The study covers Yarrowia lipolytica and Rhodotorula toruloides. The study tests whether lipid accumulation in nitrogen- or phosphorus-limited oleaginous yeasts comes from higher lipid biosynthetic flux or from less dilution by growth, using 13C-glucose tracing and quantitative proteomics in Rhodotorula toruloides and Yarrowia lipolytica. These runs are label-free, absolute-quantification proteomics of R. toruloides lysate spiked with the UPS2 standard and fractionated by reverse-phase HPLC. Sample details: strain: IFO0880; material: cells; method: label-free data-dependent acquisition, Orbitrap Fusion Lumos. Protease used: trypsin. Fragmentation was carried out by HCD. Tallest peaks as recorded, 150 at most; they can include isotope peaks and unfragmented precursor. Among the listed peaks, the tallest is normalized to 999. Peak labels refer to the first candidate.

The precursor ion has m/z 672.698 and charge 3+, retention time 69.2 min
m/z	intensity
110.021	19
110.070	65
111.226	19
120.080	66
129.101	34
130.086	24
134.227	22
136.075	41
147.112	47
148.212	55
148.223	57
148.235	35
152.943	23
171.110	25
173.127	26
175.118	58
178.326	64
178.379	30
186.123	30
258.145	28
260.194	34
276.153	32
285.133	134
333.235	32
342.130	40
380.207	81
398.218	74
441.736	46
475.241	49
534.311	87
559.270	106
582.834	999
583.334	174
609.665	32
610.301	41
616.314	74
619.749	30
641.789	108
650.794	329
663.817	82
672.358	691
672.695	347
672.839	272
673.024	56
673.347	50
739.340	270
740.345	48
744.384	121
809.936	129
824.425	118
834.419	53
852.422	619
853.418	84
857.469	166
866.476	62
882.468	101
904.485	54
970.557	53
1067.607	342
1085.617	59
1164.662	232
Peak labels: y1 +K = 147.112, y2 +E = 276.153, y5 +PGE = 559.270, y7 +GK = 744.384, y8 +I = 857.469, y9 +I = 970.557, y10 +P = 1067.607, y10(2+) = 534.311, y11 +P = 1164.662, y11(2+) = 582.834, y15(2+) = 809.936, y16(2+) +L = 866.476, b2 +HF = 285.133, b3 +L = 398.218, b5 +PD = 610.301, b6 +E = 739.340, b7 +L = 852.422, b8(2+) +P = 475.241, y1-H2O = 129.101, y1-NH3 = 130.086, y2-H2O = 258.145, b3-H2O = 380.207, b7-H2O = 834.419, a7 = 824.425, parent(3+) = 672.695, internal GK = 186.123, internal PDE = 342.130, immonium H = 110.070, immonium F = 120.080, y11(2+) isotope = 583.334, parent(3+) isotope = 673.024, b6 isotope = 740.345, b7 isotope = 853.418
Sequence: HFLPDELPPIIGKPGEEK
Assignment confidence: firm
Alternatives: none in contention
PTMs: none
Molecular formula: C94H146N22O27
Theoretical neutral mass: 2015.0728 Da
Bonds covered: 12 of 17
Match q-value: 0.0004
Observed mass: 2015.072 Da